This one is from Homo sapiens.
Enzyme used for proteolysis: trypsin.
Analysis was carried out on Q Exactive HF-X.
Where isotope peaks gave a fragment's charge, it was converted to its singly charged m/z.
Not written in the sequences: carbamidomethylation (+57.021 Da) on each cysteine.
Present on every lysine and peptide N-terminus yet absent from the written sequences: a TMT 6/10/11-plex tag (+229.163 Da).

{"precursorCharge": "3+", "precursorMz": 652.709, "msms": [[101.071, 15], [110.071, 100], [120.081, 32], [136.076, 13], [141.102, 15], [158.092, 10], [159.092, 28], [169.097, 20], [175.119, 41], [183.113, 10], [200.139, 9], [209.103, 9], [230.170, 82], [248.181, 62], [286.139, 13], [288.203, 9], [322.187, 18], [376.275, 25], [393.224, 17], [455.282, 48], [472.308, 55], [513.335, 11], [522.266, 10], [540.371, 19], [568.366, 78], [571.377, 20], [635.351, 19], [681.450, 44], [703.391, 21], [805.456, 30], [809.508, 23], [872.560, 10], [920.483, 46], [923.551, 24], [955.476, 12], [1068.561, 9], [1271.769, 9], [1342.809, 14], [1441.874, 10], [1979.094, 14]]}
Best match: PQLLQNIN(+0.98)GIIEAFR, probability 99%
Modifications: deamidation on N8
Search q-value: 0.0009
Order not shown by the fragments: P1-Q2, G9-I10
What each peak is: 101.071: immonium Q, 120.081: immonium F, 158.092: y1-NH3, 175.119: y1, 230.170: whole tag, 286.139: internal IN(+0.98)G, 322.187: y2, 393.224: y3, 455.282: b2, 522.266: y4, 540.371: a3, 568.366: b3, 635.351: y5, 681.450: b4, 805.456: y7, 809.508: b5, 920.483: y8, 923.551: b6